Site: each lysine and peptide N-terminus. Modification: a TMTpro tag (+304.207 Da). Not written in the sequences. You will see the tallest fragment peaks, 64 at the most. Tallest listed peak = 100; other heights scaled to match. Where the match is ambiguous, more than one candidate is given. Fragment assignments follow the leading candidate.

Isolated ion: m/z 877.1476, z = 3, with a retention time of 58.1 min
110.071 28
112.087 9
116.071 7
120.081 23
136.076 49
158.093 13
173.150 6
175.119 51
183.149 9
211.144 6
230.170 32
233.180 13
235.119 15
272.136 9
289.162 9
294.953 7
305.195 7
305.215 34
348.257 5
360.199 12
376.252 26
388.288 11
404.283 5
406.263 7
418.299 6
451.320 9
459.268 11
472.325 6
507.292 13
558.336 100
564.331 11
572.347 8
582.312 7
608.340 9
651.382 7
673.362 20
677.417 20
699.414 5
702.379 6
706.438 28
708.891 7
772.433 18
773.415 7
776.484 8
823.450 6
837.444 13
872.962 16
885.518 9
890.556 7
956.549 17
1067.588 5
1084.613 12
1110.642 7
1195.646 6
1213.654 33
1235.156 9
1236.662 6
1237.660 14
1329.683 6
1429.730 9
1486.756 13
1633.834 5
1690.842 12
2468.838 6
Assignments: 112.087 = R-17 immonium; 120.081 = F immonium; 158.093 = y1-17; 175.119 = y1; 272.136 = y2-17; 289.162 = y2; 305.215 = cleaved tag; 348.257 = a1; 360.199 = y3; 376.252 = b1; 459.268 = y4; 507.292 = b2; 558.336 = y5; 572.347 = b5^2+; 651.382 = b7^2+; 673.362 = y6; 708.891 = b8^2+; 772.433 = y7; 773.415 = b9^2+; 837.444 = b10^2+; 872.962 = b11^2+; 885.518 = y8; 956.549 = y9; 1067.588 = y10-17; 1084.613 = y10; 1195.646 = y11-18; 1213.654 = y11; 1429.730 = y13; 1486.756 = y14; 1633.834 = y15; 1690.842 = y16
Ranked matches:
1. AMKGFGTDEQAIVDVVANR	0.99
Formula: C102[13C]14H191N27[15N]4O35S | Theoretical neutral mass: 2628.4191 Da | Source protein: Annexin A7 (ANXA7, P20073) | Organism: Homo sapiens | Precursor neutral mass: 2628.421 Da | Order taken from the database: none

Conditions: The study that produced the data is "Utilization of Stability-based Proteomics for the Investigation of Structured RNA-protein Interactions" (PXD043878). The sample was obtained from Homo sapiens. Sample conditions: strain: LNCaP; material: nuclear lysate. Protease used: trypsin. The peptide ions were fragmented by HCD; the mass spectrometer was Orbitrap Exploris 480.